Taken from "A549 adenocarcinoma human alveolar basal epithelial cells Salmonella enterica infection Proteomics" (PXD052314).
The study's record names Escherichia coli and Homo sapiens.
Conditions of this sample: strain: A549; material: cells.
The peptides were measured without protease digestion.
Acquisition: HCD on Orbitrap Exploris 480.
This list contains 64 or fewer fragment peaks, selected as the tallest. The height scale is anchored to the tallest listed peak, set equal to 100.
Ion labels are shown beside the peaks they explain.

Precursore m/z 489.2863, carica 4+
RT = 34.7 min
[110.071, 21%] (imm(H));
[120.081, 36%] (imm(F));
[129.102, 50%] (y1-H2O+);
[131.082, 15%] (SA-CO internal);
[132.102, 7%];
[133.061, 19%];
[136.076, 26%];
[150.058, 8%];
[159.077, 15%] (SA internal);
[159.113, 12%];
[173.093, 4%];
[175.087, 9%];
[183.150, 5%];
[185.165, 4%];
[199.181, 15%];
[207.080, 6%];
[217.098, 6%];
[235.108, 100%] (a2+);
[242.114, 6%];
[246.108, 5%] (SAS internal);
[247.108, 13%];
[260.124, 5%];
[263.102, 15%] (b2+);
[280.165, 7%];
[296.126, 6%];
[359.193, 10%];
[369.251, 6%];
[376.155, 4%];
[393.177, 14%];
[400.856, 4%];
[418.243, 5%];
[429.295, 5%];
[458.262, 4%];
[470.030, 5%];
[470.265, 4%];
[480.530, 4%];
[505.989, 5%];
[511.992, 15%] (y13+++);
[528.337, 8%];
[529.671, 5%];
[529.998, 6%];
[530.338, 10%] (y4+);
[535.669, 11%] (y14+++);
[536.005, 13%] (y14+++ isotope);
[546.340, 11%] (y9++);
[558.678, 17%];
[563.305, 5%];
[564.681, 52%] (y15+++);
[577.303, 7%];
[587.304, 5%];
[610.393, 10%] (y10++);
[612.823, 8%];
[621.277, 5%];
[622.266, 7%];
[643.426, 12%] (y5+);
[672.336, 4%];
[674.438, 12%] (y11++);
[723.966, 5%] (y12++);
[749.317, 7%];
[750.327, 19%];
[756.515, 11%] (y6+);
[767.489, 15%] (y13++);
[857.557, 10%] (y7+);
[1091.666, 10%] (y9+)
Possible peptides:
  DFSASVKKPHTLLQRVK, probability 99%
Precursor mass error: +0.1 ppm; Intensity explained: 58%; Cleavages seen: 11 of 16
Likely co-fragmented peptide: STAVVEPYN/2 at m/z 490.24, with y1+ 133.061, b3+ 260.124, y2+ 296.126, b4+ 359.193, y3+ 393.177, b5+ 458.262, b6+ 587.304